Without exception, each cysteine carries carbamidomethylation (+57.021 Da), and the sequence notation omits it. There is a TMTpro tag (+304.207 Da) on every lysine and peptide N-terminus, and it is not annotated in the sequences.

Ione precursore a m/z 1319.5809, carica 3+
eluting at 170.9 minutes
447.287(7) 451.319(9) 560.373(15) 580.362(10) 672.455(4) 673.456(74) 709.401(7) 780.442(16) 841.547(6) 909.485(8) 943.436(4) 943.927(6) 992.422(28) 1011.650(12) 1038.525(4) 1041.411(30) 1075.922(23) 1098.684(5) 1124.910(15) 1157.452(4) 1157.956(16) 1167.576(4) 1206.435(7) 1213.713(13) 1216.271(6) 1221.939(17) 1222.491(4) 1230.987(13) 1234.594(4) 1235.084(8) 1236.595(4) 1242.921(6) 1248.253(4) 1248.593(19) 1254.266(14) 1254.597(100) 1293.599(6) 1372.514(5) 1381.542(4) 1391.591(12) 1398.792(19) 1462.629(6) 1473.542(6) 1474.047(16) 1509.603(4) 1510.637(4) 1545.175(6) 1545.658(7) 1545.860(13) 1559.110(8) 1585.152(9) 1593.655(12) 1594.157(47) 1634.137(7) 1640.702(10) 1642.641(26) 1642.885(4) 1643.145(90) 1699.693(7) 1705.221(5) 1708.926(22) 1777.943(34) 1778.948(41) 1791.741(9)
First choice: AALIPAGLSDGQFYS[Phospho]PPES[Phospho]EAGS[Phospho]EEEAEEK [very strong, 99%]
Modifications: phosphorylation on S15, phosphorylation on S19 and phosphorylation on S23 | Elemental formula: C150[13C]14H255N34[15N]4O68P3 | Monoisotopic mass: 3955.7228 Da | Precursor mass error: -0.5 ppm | Matched intensity: 65% | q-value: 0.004 | From protein: STARD3 N-terminal-like protein (Stard3nl, Q9DCI3) | Protein positions: 196-225 | Organism: Mus musculus | Precursor neutral mass: 3955.721 Da
Fragment ions:
b2	447.287
y1	451.319
b3	560.373
y2	580.362
b4	673.456
y3	709.401
y4	780.442
b6	841.547
y5	909.485
y15-H3PO4(2+)	992.422
b8	1011.650
y6	1038.525
y15(2+)	1041.411
y16-H3PO4(2+)	1075.922
b9	1098.684
y16(2+)	1124.910
y17-H3PO4(2+)	1157.452
y7	1167.576
y17(2+)	1206.435
b10	1213.713
y18-H3PO4(2+)	1230.987
y8-H3PO4	1236.595
y20(2+)	1372.514
y9	1391.591
b12	1398.792
y10	1462.629
y22(2+)	1473.542
y22(2+) M+1	1474.047
y24-H3PO4(2+)	1509.603
b13	1545.860
y26-H3PO4(2+)	1593.655
y26-NH3(2+)	1634.137
y26(2+)	1642.641
y26(2+) M+1	1643.145
b14	1708.926
b15-H3PO4	1777.943
b15-H3PO4 M+1	1778.948

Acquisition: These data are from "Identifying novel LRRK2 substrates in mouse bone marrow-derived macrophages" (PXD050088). Sample organism: Mus musculus. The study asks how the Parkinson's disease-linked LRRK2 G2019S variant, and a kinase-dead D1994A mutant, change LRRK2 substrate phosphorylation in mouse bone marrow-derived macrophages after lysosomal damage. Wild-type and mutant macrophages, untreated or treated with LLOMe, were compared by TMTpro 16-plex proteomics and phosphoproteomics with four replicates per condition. Sample conditions: material: bone marrow-derived macrophages. The protease here was trypsin. Mass spectrometer: Orbitrap Eclipse. Fragmentation method: CID.